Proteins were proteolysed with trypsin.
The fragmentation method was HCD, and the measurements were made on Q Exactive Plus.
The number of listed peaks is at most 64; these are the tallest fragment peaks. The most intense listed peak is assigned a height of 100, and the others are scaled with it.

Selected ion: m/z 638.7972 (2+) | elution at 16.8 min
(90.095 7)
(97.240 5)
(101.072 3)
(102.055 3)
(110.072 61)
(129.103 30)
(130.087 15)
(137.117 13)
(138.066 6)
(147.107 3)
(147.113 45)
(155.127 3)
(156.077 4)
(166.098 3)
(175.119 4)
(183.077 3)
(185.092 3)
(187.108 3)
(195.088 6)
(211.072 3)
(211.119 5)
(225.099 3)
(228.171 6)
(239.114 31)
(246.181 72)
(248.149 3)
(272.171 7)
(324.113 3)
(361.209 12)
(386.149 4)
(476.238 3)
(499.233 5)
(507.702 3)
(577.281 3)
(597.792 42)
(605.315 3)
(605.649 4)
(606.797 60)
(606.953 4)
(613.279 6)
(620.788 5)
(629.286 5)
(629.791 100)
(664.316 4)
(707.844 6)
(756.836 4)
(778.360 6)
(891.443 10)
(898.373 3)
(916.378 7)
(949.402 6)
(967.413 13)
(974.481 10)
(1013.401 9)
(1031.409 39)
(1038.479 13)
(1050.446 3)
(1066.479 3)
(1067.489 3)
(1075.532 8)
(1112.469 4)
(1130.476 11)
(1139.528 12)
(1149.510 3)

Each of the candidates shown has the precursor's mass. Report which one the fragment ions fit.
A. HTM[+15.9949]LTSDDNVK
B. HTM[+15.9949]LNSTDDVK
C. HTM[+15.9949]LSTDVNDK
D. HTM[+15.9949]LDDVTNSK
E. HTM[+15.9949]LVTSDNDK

HTM[+15.9949]LNSTDDVK, choice B. A count of matched b and y ions gives 11 for A, 17 for B, 9 for C, 9 for D and 9 for E.

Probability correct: 99%
Matched peaks: 110.072 is imm(H), 129.103 is y1-H2O, 130.087 is y1-NH3, 147.113 is y1, 211.119 is a2, 228.171 is y2-H2O, 239.114 is b2, 246.181 is y2, 361.209 is y3, 386.149 is b3, 476.238 is y4, 499.233 is b4, 577.281 is y5, 606.797 is prec-CH4SO²⁺, 613.279 is b5, 629.791 is prec-H2O²⁺, 664.316 is y6, 778.360 is y7, 891.443 is y8, 898.373 is b8-H2O, 916.378 is b8, 967.413 is b9-CH4SO, 974.481 is y9-CH4SO, 1013.401 is b9-H2O, 1031.409 is b9, 1038.479 is y9, 1066.479 is b10-CH4SO, 1067.489 is b10-CH4SO+i, 1075.532 is y10-CH4SO, 1112.469 is b10-H2O, 1130.476 is b10, 1139.528 is y10